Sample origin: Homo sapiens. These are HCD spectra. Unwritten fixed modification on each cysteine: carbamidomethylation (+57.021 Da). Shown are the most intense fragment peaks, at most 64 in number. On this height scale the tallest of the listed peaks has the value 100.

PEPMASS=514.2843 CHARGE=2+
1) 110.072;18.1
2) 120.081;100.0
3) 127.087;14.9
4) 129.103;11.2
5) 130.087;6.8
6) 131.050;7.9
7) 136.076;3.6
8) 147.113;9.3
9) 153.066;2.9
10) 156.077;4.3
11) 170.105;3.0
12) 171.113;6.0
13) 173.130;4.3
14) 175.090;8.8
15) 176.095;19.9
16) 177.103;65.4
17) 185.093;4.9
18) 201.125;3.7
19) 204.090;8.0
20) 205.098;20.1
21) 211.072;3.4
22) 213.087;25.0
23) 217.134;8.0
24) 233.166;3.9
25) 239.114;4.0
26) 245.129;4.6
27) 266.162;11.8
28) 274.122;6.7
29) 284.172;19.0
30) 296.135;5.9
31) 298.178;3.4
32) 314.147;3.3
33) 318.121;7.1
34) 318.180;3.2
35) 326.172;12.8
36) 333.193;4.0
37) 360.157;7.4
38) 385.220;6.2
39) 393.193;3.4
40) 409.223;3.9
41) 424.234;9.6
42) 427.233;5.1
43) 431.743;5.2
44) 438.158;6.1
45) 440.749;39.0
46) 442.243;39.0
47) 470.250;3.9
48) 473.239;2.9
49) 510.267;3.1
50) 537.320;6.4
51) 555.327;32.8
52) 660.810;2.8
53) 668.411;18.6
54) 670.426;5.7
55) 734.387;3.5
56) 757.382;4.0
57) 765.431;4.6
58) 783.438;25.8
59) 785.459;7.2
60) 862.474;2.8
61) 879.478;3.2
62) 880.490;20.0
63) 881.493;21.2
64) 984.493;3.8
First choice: FPDIIGTHK
Conf.: 99%
Mods: none
Formula: C48H74N12O13
Monoisotopic mass: 1026.5498 Da
Mass error: +4.1 ppm
Bonds covered: 8 of 8
Protein's organism: Homo sapiens
Neutral mass: 1026.554 Da
Explained peaks: y1 at 147.113, y2 at 284.172, y3 at 385.220, y4 at 442.243, y5 at 555.327, y6 at 668.411, y7 at 783.438, y8 at 880.490, y8++ at 440.749, b2 at 245.129, b3 at 360.157, b4 at 473.239, y1-H2O at 129.103, y1-NH3 at 130.087, y2-H2O at 266.162, y4-H2O at 424.234, y5-H2O at 537.320, y7-H2O at 765.431, y8-H2O at 862.474, y8-H2O++ at 431.743, a2 at 217.134, int. IG at 171.113, int. PD-CO at 185.093, int. PD at 213.087, int. TH at 239.114, int. GTH at 296.135, int. PDI at 326.172, int. IGTH at 409.223, imm(H) at 110.072, imm(F) at 120.081, y8 isotope at 881.493